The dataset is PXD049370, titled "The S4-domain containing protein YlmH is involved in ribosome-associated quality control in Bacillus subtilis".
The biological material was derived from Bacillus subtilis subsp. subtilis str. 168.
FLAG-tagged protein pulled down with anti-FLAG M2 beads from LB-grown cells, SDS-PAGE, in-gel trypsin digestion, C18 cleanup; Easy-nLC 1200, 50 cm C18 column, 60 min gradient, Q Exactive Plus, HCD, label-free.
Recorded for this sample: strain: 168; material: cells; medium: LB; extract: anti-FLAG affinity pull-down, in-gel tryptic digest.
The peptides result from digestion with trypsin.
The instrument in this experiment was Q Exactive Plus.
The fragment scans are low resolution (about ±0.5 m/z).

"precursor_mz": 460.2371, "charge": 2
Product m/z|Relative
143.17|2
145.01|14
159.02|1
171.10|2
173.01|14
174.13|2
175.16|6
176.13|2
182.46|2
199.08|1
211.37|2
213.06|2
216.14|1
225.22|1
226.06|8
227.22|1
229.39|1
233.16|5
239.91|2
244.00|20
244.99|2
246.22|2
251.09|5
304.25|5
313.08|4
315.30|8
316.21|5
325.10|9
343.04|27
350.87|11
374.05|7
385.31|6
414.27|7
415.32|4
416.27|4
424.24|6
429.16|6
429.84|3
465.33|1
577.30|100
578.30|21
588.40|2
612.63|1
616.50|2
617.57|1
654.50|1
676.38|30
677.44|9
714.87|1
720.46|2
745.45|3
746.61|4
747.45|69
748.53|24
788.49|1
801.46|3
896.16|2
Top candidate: TAAVLC[Carbamidomethyl]ER
Confidence: 0.99
Competing matches: nothing close
Mods: carbamidomethylation on C6; Molecular formula: C37H66N12O13S; Error: +0.4 ppm; Intensity explained: 70%; Protein: Surfactin synthase subunit 1 (srfAA, P27206); Protein positions: 1557-1564; Residues whose order the peaks leave open: T1-A2, L5-C6
Fragment assignments:
577.30	y4+
747.45	y6+
676.38	y5+
748.53	y6+ isotope
578.30	y4+ isotope
244.00	b3+
145.01	a2+
173.01	b2+
677.44	y5+ isotope
325.10	b4-H2O+
315.30	a4+
226.06	b3-H2O+
175.16	y1+
304.25	y2+
745.45	b7+
801.46	y7-NH3+